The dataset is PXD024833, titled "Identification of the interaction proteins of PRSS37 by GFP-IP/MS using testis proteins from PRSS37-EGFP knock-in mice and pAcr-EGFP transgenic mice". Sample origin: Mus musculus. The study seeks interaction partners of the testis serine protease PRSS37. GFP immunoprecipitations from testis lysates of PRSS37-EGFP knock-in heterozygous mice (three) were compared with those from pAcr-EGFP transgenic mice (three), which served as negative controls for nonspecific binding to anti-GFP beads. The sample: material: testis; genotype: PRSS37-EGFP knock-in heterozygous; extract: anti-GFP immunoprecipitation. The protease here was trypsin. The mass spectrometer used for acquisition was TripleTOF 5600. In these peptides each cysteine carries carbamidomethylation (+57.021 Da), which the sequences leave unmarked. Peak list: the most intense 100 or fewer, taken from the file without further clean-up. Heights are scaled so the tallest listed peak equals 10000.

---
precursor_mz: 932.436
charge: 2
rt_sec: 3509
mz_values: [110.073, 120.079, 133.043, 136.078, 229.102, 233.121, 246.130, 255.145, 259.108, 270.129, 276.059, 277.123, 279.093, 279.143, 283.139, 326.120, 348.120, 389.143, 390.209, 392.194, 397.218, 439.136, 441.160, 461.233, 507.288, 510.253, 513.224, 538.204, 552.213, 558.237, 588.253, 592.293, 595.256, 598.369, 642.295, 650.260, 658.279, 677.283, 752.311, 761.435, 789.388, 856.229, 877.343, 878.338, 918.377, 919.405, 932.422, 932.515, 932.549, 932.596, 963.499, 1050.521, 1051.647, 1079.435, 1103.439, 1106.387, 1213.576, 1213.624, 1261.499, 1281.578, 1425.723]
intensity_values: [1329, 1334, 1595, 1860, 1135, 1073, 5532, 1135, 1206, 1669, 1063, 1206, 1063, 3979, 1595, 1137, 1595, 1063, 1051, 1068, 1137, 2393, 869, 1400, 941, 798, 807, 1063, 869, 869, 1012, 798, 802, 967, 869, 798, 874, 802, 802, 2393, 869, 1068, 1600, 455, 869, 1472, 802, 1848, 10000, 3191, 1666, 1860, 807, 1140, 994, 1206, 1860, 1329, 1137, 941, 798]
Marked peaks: 598.37 -> y5; 761.44 -> y6 +Y; 963.50 -> y8 +SD; 1050.52 -> y9 +S; 1213.58 -> y10 +Y; 1425.72 -> y12 +VL; 279.09 -> b2 +DY; 439.14 -> b3 +C; 538.20 -> b4 +V; 1103.44 -> b9; 255.15 -> y2-NH3; 133.04 -> immonium C(cam); 136.08 -> immonium Y
Peptide call: DYCVLYSSDYVNLPR
Match confidence: high
Calculated monoisotopic mass: 1862.8509 Da; Cleavages seen: 8 of 14; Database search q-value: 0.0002; Observed mass: 1862.857 Da